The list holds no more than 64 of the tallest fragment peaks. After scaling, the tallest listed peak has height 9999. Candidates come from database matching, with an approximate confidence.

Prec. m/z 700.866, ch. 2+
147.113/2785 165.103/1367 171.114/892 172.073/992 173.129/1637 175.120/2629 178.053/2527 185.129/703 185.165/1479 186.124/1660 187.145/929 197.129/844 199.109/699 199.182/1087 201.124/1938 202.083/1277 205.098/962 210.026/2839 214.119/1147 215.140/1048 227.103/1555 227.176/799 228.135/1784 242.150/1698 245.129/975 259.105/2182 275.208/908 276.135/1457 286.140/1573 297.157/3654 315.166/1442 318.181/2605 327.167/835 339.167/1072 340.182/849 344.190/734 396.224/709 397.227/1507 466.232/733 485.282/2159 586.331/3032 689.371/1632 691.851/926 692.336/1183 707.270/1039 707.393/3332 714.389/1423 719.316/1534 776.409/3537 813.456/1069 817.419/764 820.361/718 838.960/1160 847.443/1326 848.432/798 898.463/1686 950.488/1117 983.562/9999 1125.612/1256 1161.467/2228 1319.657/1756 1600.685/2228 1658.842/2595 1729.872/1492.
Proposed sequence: FQNLFATITSMK [high]
Modified residues: none; Monoisotopic mass: 1399.7170 Da; Matched intensity: 10%; Precursor neutral mass: 1399.717 Da
Fragment matches:
- 147.113: y1 +K
- 466.232: y4 +TSM
- 898.463: y8
- 1125.612: y10 +NL
- 276.135: b2 +FQ
- 259.105: b2-NH3
- 691.851: p-H2O++

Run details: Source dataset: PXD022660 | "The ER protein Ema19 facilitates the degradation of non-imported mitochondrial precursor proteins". Species listed for the study: Chlamydomonas reinhardtii and Saccharomyces cerevisiae. Recorded for this sample: material: cell lysate; medium: full medium with 2% glucose; extract: GFP-Trap co-immunoprecipitation, on-bead tryptic digest. Protein digestion was performed with trypsin. The spectra were recorded on Q Exactive HF. Fragment m/z values are singly charged equivalents where a charge could be assigned, and as recorded otherwise.